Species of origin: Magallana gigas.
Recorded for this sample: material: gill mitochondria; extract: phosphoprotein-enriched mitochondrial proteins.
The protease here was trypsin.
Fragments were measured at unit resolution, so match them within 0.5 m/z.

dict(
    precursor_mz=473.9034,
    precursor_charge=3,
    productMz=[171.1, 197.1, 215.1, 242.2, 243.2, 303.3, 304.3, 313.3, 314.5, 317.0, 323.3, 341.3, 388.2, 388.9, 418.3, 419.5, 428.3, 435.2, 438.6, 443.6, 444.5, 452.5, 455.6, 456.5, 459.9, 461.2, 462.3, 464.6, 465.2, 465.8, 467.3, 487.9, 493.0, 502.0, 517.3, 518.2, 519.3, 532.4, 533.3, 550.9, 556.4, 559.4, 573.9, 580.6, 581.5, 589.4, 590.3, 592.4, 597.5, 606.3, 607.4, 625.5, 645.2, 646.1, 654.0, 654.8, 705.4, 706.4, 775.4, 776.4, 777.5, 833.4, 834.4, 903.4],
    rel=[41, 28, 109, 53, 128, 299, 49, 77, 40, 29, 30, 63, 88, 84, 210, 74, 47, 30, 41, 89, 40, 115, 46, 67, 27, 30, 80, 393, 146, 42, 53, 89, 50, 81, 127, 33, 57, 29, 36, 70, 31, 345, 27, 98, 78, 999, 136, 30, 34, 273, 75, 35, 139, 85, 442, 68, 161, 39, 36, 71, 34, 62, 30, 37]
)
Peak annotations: 589.4 y9²⁺ | 654.0 y10²⁺ | 559.4 b9²⁺ | 303.3 y2 | 418.3 y3 | 243.2 b2 | 517.3 y4 | 452.5 b7²⁺ | 215.1 a2 | 388.2 b6²⁺ | 502.0 b8²⁺ | 903.4 b7 | 775.4 b6 | 518.2 y4 13C | 323.3 y5²⁺ | 532.4 y8²⁺
Assignment: IENRFDQVDQR [very strong, 99%]
Modified residues: none | Molecular formula: C59H94N20O21 | Calculated mass: 1418.6902 Da | Precursor error: -1.3 ppm | Backbone bonds with an ion: 7 of 10 | Precursor neutral mass: 1418.688 Da